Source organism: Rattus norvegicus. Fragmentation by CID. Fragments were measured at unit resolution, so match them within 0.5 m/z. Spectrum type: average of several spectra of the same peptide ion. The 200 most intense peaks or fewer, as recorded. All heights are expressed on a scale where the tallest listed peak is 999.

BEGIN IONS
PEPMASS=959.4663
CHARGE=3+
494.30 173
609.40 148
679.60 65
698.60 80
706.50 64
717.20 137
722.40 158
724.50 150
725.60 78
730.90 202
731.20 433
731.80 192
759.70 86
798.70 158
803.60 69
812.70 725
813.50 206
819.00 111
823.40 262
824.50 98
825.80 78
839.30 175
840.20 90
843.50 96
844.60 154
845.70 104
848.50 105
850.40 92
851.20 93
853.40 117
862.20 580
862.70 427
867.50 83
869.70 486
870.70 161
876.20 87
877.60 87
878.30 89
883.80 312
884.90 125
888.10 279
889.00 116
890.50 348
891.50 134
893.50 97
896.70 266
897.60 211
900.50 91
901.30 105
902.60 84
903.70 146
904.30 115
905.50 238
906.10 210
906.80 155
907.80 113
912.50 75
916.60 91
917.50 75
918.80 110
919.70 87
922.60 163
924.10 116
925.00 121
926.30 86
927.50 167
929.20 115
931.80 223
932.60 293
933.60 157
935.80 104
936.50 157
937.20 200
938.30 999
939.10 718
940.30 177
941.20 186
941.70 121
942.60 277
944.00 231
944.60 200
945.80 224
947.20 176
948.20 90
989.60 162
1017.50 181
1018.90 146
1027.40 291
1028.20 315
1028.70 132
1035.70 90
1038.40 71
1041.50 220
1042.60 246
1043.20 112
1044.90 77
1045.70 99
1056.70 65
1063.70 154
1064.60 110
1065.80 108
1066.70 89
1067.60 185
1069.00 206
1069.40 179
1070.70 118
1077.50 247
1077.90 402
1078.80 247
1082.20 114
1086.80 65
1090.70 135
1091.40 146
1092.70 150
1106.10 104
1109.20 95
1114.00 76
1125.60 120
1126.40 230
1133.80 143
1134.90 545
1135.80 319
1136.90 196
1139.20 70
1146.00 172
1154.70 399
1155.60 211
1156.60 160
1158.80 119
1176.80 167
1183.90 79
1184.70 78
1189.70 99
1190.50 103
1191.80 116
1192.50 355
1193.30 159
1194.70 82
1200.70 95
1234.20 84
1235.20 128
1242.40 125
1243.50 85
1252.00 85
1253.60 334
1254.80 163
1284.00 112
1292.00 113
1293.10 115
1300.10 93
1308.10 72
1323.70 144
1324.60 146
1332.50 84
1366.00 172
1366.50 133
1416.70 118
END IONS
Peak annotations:
m/z 494.30: y4
m/z 609.40: y5
m/z 722.40: y6
m/z 731.20: b12(2+)
m/z 812.70: b13(2+)
m/z 823.40: y7
m/z 824.50: y7 M+1
m/z 851.20: y14(2+)
m/z 862.20: b14(2+)
m/z 883.80: y22(3+)
m/z 905.50: b15(2+)
m/z 1028.70: y17(2+)
m/z 1067.60: y9
m/z 1077.90: b18(2+)
m/z 1134.90: b19(2+)
m/z 1154.70: y10
m/z 1155.60: y10 M+1
m/z 1192.50: b20(2+)
m/z 1253.60: y11
m/z 1323.70: b11
m/z 1324.60: y22(2+)
m/z 1416.70: y12
Likeliest peptide: LDDQDHPLEIFHYVSLMTLDTVM[Oxidation]K (almost certain, 99%)
Monoisotopic mass: 2875.3772 Da; Explained intensity: 23%; Order not fixed by the main ion series: L1-D2, D3-P7, L8-I10, L16-M17, T21-K24